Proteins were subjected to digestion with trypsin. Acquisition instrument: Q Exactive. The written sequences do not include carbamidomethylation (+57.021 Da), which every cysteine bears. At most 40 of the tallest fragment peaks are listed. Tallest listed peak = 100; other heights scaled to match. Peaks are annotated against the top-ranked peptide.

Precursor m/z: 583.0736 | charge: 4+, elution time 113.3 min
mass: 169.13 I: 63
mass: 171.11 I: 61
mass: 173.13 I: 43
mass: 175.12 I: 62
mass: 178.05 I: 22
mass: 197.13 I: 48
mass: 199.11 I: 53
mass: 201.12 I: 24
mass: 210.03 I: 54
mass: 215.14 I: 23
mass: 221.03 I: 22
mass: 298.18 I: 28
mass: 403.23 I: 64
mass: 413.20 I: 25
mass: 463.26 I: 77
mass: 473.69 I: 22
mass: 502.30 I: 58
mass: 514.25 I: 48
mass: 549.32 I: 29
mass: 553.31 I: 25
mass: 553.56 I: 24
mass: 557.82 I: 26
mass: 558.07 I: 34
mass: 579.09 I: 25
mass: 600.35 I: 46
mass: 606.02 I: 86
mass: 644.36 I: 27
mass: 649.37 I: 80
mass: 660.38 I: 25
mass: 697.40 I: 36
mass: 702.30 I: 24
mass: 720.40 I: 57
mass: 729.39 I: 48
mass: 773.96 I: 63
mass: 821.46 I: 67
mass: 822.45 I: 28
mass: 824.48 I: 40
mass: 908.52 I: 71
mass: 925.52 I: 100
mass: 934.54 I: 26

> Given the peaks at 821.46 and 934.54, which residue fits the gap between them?
gap=113.08; residue=leucine or isoleucine (L/I); residue mass=113.08

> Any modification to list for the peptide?
Nope.

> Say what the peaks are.
mz,ion
169.13,int. PV-CO
171.11,a2
173.13,int. VT-CO
175.12,y1
197.13,int. PV
199.11,b2
201.12,int. VT
215.14,int. IT
298.18,b3
403.23,y3
413.20,int. PVTD
502.30,y4
514.25,b5
557.82,y21++++
558.07,y21++++ M+1
606.02,y17+++
644.36,y18+++
649.37,y5
660.38,y11++
720.40,y6
773.96,y14++
821.46,y7
824.48,y15++
908.52,y17++
934.54,y8

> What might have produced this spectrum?
TPVTDPATGAVKEKITAFVVER
Confidence: 99%
Other possibilities: none in contention